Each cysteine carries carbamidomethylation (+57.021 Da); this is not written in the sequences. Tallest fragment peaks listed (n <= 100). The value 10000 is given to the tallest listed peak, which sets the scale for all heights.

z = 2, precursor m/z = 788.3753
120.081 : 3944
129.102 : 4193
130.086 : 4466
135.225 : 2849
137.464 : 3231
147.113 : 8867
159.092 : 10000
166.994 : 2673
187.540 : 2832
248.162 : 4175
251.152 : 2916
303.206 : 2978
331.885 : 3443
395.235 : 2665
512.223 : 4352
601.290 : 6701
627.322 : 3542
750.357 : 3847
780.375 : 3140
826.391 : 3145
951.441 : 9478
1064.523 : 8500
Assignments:
m/z 147.113: y1
m/z 248.162: y2
m/z 395.235: y3
m/z 750.357: y6
m/z 951.441: y8
m/z 1064.523: y9
m/z 601.290: y10 2+
m/z 512.223: b4
m/z 826.391: b7
m/z 129.102: y1-H2O
m/z 130.086: y1-NH3
m/z 251.152: int HL
m/z 120.081: immonium F
m/z 159.092: immonium W
Call: STWHLNSPEEFTK [99%]
Mods: none
Monoisotopic mass: 1574.7365 Da
Precursor error: -0.3 ppm
Organism: Escherichia coli
Precursor neutral mass: 1574.736 Da
Stretches of unproven order: S1-W3, N6-S7, P8-E10

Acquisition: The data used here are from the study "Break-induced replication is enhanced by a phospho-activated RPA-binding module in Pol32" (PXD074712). Organisms in this study: Escherichia coli and Saccharomyces cerevisiae. Recorded for this sample: material: recombinant Trx-Pol32 RBM (aa 248-264) fusion protein expressed in E. coli; treatment: in vitro kinase reaction with TAP-tagged Cdc7. Proteins were proteolysed with trypsin. The measurements used Orbitrap Exploris 480 as the mass spectrometer and HCD for fragmentation.